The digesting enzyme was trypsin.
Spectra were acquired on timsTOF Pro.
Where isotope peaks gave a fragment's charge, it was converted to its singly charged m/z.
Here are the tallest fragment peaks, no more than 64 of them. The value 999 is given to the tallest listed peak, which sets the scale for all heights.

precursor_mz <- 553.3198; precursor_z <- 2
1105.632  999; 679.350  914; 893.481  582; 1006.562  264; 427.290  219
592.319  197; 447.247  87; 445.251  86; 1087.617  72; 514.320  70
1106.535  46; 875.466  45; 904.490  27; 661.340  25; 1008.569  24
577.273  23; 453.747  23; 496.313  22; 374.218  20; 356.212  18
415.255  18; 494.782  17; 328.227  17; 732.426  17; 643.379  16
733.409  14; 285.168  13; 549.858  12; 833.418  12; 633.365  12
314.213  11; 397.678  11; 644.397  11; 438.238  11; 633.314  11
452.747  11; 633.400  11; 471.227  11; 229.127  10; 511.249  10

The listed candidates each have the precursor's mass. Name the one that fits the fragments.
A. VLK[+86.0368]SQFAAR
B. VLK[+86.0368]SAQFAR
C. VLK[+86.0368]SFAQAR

Chosen: C (VLK[+86.0368]SFAQAR).

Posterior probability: 0.90
Annotated peaks: y3 at 374.218 | y4 at 445.251 | y5 at 592.319 | y6 at 679.350 | y7 at 893.481 | y7++ at 447.247 | y8 at 1006.562 | b3 at 427.290 | b4 at 514.320 | b6 at 732.426 | y2-NH3 at 229.127 | y6-H2O at 661.340 | y7-H2O at 875.466 | y7-H2O++ at 438.238 | y8-H2O++ at 494.782 | b4-H2O at 496.313 | b5-H2O at 643.379 | precursor at 1105.632 | int LK[+86.0368]S at 415.255